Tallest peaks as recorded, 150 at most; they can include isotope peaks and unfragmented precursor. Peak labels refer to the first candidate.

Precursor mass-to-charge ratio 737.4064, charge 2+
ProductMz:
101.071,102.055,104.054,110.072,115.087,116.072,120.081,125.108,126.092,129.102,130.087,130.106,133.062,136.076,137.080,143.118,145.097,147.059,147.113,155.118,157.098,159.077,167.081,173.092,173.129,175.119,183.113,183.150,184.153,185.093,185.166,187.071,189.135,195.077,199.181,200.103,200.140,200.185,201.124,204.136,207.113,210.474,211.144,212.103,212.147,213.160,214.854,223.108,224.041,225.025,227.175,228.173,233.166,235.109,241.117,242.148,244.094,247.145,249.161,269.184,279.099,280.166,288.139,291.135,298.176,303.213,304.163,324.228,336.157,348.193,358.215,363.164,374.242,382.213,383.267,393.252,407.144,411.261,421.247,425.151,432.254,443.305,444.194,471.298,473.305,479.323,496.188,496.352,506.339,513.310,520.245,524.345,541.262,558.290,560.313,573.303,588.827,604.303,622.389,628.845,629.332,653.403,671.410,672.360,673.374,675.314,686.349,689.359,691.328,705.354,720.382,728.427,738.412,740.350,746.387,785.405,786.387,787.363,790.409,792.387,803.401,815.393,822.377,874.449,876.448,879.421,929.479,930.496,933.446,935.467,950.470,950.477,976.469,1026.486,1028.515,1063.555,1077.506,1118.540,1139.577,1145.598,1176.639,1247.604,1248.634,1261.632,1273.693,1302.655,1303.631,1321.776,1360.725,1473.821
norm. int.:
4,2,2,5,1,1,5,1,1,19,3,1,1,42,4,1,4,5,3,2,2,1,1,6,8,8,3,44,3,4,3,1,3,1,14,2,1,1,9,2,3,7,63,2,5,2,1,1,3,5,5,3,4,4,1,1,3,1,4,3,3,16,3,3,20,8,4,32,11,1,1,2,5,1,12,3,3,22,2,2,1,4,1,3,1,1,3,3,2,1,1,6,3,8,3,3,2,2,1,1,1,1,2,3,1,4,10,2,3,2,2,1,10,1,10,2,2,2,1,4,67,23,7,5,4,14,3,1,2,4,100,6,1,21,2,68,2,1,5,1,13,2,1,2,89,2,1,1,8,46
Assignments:
ion	m/z
y1	147.113
y2	303.213
y3	432.254
y4	560.313
y5	689.359
y6	746.387
y7	803.401
y8	950.470
y9	1063.555
y10	1176.639
y10++	588.827
y11	1273.693
y12	1360.725
b2	201.124
b3	298.176
b4	411.261
b5	524.345
b6	671.410
y1-H2O	129.102
y1-NH3	130.087
y8-NH3	933.446
b2-H2O	183.113
b3-H2O	280.166
b4-H2O	393.252
b5-H2O	506.339
b6-H2O	653.403
a2	173.129
a4	383.267
a5	496.352
int. SP-CO	157.098
int. GE-CO	159.077
int. SP-H2O	167.081
int. PL-CO	183.150
int. SP	185.093
int. GE	187.071
int. LL-CO	199.181
int. PL	211.144
int. LL	227.175
int. GGE	244.094
int. PLL	324.228
int. LLF	374.242
int. PLLF	471.298
imm Q	101.071
imm E	102.055
imm F	120.081
y1-H2O isotope	130.106
int. PL-CO isotope	184.153
int. LL-CO isotope	200.185
int. PL isotope	212.147
Possible identities:
1. LSPLLFGGEQERK: 0.99
Calculated monoisotopic mass: 1472.7987 Da | Mass error: -0.3 ppm | Matched intensity: 63% | Backbone bonds with an ion: 12 of 12 | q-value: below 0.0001 | Protein: Putative cysteine desulfurase IscS 1 (iscS1, O34599) | Residues: 220-232 | Observed mass: 1472.798 Da

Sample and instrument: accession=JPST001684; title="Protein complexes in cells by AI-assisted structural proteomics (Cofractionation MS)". Species sampled: Bacillus subtilis subsp. subtilis str. 168. Recorded for this sample: strain: 168. Proteolysis: trypsin. Which instrument? Q Exactive.